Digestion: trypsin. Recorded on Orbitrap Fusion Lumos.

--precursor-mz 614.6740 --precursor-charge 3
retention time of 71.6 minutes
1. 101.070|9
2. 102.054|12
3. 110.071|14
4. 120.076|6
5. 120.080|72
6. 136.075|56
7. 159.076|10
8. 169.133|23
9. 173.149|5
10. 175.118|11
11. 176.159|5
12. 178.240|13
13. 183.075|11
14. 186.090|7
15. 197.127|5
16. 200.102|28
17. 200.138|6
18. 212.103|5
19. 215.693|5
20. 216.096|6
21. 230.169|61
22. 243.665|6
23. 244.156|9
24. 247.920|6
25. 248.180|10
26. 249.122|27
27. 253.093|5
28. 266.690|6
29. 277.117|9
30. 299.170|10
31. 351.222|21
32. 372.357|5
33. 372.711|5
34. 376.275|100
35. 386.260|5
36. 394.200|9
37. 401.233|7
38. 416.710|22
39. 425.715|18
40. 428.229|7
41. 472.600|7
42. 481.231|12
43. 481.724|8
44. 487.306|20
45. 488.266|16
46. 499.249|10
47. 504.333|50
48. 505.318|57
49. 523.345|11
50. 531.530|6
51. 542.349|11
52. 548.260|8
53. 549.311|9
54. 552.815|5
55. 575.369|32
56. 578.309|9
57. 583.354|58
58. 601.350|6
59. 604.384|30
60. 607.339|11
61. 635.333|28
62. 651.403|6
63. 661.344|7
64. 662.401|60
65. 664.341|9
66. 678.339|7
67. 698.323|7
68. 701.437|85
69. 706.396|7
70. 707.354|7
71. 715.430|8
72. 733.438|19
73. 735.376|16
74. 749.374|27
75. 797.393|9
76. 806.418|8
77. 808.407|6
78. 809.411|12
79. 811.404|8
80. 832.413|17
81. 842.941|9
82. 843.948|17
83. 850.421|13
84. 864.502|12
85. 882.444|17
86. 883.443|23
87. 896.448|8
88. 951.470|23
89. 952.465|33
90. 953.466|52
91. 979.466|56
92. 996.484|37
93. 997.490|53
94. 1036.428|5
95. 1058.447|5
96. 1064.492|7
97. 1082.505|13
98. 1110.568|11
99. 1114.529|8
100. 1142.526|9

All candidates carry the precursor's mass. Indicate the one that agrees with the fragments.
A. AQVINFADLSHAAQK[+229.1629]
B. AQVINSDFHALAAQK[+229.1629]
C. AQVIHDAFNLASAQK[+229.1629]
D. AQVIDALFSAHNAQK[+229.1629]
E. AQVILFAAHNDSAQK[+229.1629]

The answer is C.

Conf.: 99%
Annotated peaks: 101.070: imm(Q); 110.071: imm(H); 120.080: imm(F); 183.075: b(2)-NH3+; 200.102: b(2)+; 230.169: whole tag; 244.156: y(2)-NH3++; 299.170: b(3)+; 376.275: y(1)+; 487.306: y(2)-NH3+; 504.333: y(2)+; 549.311: b(5)+; 575.369: y(3)+; 662.401: y(4)+; 664.341: b(6)+; 715.430: y(5)-H2O+; 733.438: y(5)+; 735.376: b(7)+; 882.444: b(8)+; 979.466: b(9)-NH3+; 996.484: b(9)+